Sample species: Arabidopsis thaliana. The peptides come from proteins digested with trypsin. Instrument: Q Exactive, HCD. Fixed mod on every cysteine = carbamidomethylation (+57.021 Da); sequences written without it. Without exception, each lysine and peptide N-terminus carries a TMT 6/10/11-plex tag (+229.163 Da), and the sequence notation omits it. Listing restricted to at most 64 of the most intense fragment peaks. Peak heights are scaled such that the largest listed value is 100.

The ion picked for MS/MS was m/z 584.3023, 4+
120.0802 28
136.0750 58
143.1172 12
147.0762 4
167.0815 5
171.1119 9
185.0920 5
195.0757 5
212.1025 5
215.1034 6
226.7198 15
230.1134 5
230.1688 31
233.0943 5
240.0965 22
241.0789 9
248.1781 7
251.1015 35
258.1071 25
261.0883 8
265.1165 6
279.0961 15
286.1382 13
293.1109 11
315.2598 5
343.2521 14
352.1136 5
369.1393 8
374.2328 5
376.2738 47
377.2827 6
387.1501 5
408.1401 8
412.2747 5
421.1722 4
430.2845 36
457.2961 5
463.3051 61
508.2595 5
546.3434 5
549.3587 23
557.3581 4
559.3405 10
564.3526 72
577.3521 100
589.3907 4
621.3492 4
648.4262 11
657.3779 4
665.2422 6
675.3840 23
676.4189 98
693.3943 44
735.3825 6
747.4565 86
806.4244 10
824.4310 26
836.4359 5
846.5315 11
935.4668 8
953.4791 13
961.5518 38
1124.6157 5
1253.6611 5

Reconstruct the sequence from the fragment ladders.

From precursor m/z 584.3023 and charge 4+, the neutral mass comes to 2333.180 Da.

From the C-terminus, the y series, with water plus one proton (19.018) as its origin:
y1 376.2738: +357.2560 = K(+229.16)
y2 463.3051: +87.0313 = S
y3 564.3526: +101.0475 = T
y4 693.3943: +129.0417 = E
y5 824.4310: +131.0367 = M
y6 953.4791: +129.0481 = E
Beyond the last y ion, up to the whole peptide (MH+): 1380.71 = unidentified residues

Reading from the N-terminal end, the b series starts at a proton (1.007):
b1 343.2521: +342.2448 = L/I with the terminal +229.16
b2 430.2845: +87.0324 = S
b3 577.3521: +147.0676 = F
b4 676.4189: +99.0668 = V
b5 747.4565: +71.0376 = A
b6 846.5315: +99.0750 = V
b7 961.5518: +115.0203 = D
b8 1124.6157: +163.0639 = Y
b9 1253.6611: +129.0454 = E

Given the precursor mass, the b ion at 1253.6611 and the y ion at 953.4791 break bonds that are 128.05 apart: Q

The peptide in the match is LSFVAVDYEQEMETSK, at 2333.187 Da by calculation. Note that the steps do not separate L from I.

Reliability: 0.99
Peaks accounted for: y1 at 376.27 | y2 at 463.31 | y3 at 564.35 | y4 at 693.39 | y5 at 824.43 | y6 at 953.48 | b1 at 343.25 | b2 at 430.28 | b3 at 577.35 | b4 at 676.42 | b5 at 747.46 | b6 at 846.53 | b7 at 961.55 | b8 at 1124.62 | b9 at 1253.66 | y3-H2O at 546.34 | y4-H2O at 675.38 | y5-H2O at 806.42 | y6-H2O at 935.47 | b2-H2O at 412.27 | b3-H2O at 559.34 | a1 at 315.26 | a3 at 549.36 | a4 at 648.43 | VA-CO internal at 143.12 | VA internal at 171.11 | VD internal at 215.10 | EQ-CO internal at 230.11 | EM-CO internal at 233.09 | EQ-H2O internal at 240.10 | DY-CO internal at 251.10 | EQ internal at 258.11 | EM internal at 261.09 | YE-CO internal at 265.12 | DY internal at 279.10 | AVD internal at 286.14 | YE internal at 293.11 | EQE-H2O internal at 369.14 | EQE internal at 387.15 | DYE internal at 408.14 | YEQ internal at 421.17 | Imm-F at 120.08 | Imm-Y at 136.08 | tag ion at 230.17 | y1 13C at 377.28